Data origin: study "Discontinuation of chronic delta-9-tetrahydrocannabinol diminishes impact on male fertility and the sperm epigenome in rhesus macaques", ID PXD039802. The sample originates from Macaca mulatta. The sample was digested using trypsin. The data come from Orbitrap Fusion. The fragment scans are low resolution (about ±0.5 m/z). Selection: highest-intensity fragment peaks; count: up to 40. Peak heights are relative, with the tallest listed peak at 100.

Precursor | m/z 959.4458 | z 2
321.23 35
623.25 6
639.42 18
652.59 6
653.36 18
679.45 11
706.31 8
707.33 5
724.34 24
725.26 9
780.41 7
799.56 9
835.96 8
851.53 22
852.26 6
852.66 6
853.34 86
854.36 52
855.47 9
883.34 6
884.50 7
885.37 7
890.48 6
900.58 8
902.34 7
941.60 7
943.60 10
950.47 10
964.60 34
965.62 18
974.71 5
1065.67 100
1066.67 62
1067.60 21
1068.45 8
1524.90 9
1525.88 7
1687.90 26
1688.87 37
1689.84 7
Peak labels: 623.25 = y5-H2O, 679.45 = b3, 780.41 = b4, 851.53 = b5, 853.34 = y7, 854.36 = y7 iso1, 950.47 = parent-H2O²⁺, 964.60 = b6, 965.62 = b6 iso1, 1065.67 = b7, 1066.67 = b7 iso1, 1524.90 = b11, 1525.88 = b11 iso1, 1687.90 = b12
Call: (tmtpro)-M(ox)VQTALTPDSC(cam)YPD
ID confidence: 99%
Mass error: -2.6 ppm
Explained intensity: 60%
Backbone bonds with an ion: 7 of 13
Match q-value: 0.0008
Source protein: Joining chain of multimeric IgA and IgM (JCHAIN, A0A5F7ZI29)
Residues: 202-215
Measured neutral mass: 1916.877 Da
Order not shown by the fragments: M1-Q3, P8-C11, P13-D14